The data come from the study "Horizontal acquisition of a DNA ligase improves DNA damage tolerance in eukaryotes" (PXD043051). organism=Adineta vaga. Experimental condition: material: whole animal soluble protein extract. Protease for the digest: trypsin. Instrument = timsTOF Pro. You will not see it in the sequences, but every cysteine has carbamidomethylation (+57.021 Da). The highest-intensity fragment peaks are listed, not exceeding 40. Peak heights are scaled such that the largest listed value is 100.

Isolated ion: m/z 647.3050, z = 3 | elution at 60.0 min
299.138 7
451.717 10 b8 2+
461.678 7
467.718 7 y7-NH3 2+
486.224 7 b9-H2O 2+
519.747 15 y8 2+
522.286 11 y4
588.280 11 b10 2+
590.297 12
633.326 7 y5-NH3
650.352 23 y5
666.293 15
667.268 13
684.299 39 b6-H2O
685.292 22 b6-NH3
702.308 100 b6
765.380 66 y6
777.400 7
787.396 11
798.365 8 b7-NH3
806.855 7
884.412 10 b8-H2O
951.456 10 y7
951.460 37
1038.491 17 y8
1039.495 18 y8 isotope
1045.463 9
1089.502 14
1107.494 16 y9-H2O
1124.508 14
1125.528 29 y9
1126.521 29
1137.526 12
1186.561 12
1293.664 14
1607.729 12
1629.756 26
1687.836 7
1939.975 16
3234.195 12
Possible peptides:
#1 EKNTNDISSWDQDFLK (0.90)
Modifications: none | Molecular formula: C84H126N22O31 | Calculated monoisotopic mass: 1938.8959 Da | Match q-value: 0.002 | Protein match: S-phase kinase-associated protein 1 (BJG266_LOCUS11965, A0A813SWI9) | Location: 79-94 | Precursor neutral mass: 1938.893 Da